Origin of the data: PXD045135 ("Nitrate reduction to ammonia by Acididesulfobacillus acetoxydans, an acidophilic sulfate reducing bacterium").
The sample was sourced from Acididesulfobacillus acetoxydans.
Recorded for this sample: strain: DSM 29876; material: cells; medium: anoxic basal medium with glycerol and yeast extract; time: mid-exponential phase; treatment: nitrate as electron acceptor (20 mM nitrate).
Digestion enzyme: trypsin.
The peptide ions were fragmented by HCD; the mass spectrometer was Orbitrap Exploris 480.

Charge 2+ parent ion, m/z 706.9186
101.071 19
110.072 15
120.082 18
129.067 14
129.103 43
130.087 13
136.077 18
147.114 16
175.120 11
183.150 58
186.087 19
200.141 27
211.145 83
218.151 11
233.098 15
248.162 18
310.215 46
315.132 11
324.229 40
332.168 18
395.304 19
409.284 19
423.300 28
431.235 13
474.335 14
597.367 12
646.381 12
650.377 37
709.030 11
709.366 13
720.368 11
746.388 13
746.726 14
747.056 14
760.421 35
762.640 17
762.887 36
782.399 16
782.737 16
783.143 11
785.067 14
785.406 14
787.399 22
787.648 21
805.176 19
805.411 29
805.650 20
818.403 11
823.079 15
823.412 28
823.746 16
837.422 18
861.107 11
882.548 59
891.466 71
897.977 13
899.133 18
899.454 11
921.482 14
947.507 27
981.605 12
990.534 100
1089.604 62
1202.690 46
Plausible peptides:
1. LPLVVMNGDLLTK (confident)
Modifications: none
Elemental formula: C64H113N15O18S
Calculated monoisotopic mass: 1411.8109 Da
Error: +8.3 ppm
Matched intensity: 50%
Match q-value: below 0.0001
Protein match: Mannose-1-phosphate guanyltransferase (DEACI_2049, A0A8S0WA67)
Residues: 217-229
Organism: Acididesulfobacillus acetoxydans
Order taken from the database: G8-D9
Labelled peaks: y9 (990.53) | b2 (211.15) | y8 (891.47) | y10 (1089.60) | a2 (183.15) | internal-PLV (310.22) | y11 (1202.69) | y1-H2O (129.10) | b3 (324.23) | y12 2+ (650.38) | y7 (760.42) | b4 (423.30) | internal-PLVV (409.28) | a4 (395.30) | y2 (248.16) | y1 (147.11) | b9-H2O (921.48) | y4 (474.34) | y1-NH3 (130.09) | y6 (646.38)